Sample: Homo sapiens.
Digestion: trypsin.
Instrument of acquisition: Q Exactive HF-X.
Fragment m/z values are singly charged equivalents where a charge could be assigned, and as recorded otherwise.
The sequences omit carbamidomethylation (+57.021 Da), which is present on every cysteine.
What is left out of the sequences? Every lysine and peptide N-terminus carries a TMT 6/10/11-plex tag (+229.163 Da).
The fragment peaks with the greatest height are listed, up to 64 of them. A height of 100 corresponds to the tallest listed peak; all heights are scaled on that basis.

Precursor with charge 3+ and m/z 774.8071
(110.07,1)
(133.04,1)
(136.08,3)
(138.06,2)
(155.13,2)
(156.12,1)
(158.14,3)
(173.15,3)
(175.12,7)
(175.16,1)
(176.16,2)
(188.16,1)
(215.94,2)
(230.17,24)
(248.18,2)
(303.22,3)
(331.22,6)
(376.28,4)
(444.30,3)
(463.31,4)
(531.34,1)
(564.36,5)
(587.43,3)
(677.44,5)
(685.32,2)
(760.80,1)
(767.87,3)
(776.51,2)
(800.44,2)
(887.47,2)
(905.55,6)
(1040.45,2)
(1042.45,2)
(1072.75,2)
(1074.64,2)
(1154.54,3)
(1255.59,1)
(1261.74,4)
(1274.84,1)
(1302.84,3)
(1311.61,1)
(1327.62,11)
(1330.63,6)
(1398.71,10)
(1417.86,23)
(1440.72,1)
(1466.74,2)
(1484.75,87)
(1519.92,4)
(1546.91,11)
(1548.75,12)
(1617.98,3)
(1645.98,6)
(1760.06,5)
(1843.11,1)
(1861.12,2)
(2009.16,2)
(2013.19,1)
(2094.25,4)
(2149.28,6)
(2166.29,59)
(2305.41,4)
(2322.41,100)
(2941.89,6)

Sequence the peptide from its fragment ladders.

Neutral precursor mass: 2321.399 Da, from m/z 774.8071 at charge 3+.

y series, C-terminal end first, starting from the mass of water plus a proton (19.018):
y1 376.28: +357.26 = K(+229.16)
y2 463.31: +87.03 = S
y3 564.36: +101.05 = T
y4 677.44: +113.08 = L/I
y5 776.51: +99.07 = V
y6 905.55: +129.04 = E
Delta (MH+ - last y): 1416.86 = a gap of unknown composition

Starting from a proton (1.007), the b series reads from the N-terminus:
b1 587.43: +586.42 = K(+229.16) with the terminal +229.16
b3 1072.75: +485.32 = perhaps K(+229.16) + Q (order unknown)
b5 1302.84: +230.09 = perhaps E + T, or M + V (order unknown)
b6 1417.86: +115.02 = D
b7 1546.91: +129.05 = E
b8 1645.98: +99.07 = V

From these steps alone: K[485.32][230.09]DEVLTSK. Read L as L or I.

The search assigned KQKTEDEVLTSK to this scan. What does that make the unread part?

485.32 = QK[+229.1629] (calculated 485.316)
230.09 = TE (calculated 230.090)
The peptide's calculated mass is 2321.398 Da.

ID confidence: confident, 99%
Annotation: y1 376.28, y2 463.31, y3 564.36, y4 677.44, y5 776.51, y6 905.55, b1 587.43, b3 1072.75, b5 1302.84, b6 1417.86, b7 1546.91, b8 1645.98, a5 1274.84, a8 1617.98, precursor 2322.41, tag ion 230.17